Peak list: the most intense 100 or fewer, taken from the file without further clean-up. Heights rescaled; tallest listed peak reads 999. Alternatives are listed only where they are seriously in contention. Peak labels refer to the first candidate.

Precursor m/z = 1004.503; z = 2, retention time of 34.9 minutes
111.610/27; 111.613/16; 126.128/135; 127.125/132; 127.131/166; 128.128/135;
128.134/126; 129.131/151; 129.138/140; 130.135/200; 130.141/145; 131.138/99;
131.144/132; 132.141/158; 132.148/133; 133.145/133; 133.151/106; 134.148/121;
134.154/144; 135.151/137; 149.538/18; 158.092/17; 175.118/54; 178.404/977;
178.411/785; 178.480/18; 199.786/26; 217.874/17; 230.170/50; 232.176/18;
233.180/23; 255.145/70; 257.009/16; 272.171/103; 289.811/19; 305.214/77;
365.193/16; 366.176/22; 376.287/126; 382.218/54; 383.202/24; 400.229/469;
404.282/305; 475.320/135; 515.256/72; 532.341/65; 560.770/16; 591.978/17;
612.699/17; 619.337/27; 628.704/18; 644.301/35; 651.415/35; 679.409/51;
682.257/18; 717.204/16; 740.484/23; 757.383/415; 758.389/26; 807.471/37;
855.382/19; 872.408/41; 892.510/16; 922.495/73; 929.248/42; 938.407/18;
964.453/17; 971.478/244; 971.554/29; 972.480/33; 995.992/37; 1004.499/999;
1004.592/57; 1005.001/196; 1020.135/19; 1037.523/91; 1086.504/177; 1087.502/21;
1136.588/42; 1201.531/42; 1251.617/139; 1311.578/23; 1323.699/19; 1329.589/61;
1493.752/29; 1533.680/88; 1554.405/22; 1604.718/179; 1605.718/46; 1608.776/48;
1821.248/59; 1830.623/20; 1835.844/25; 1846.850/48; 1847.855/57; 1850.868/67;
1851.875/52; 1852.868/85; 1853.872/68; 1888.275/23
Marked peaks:
y1+	175.118
y2+	272.171
y3+	400.229
y4+	515.256
y5+	644.301
y6+	757.383
y7+	872.408
y8+	971.478
y9+	1086.504
y10+	1201.531
y11+	1329.589
y13+	1533.680
y14+	1604.718
b1+	404.282
b2+	475.320
b3+	532.341
b4+	679.409
b5+	807.471
b6+	922.495
b7+	1037.523
b8+	1136.588
b9+	1251.617
b11+	1493.752
b12+	1608.776
y1-NH3+	158.092
y2-NH3+	255.145
y3-H2O+	382.218
y3-NH3+	383.202
y7-NH3+	855.382
y11-H2O+	1311.578
a1+	376.287
a4+	651.415
parent-NH3++	995.992
parent++	1004.499
tag ion	305.214
reporter	126.128
reporter	127.125
reporter	127.131
reporter	128.128
reporter	128.134
reporter	129.131
reporter	129.138
reporter	130.135
reporter	130.141
reporter	131.138
reporter	131.144
reporter	132.141
reporter	132.148
reporter	133.145
reporter	133.151
reporter	134.148
reporter	134.154
reporter	135.151
y6+ iso1	758.389
y8+ iso1	972.480
parent++ iso1	1005.001
y9+ iso1	1087.502
y14+ iso1	1605.718
Interpretation: (tmtpro)-VAGFQDDVDLEDQPR
Est. probability: 99%
Modified residues: a TMTpro tag on the N-terminus
Monoisotopic mass: 2006.9870 Da
Share of listed intensity explained: 71%
Backbone bonds with an ion: 14 of 14
Organism: Homo sapiens
Cleavage: one end was not made by the enzyme

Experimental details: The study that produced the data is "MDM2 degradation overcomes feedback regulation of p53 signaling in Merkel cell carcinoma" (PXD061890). Derived from Homo sapiens. Protein digestion was performed with trypsin. The spectra come from Orbitrap Fusion Lumos, and fragmentation was by HCD.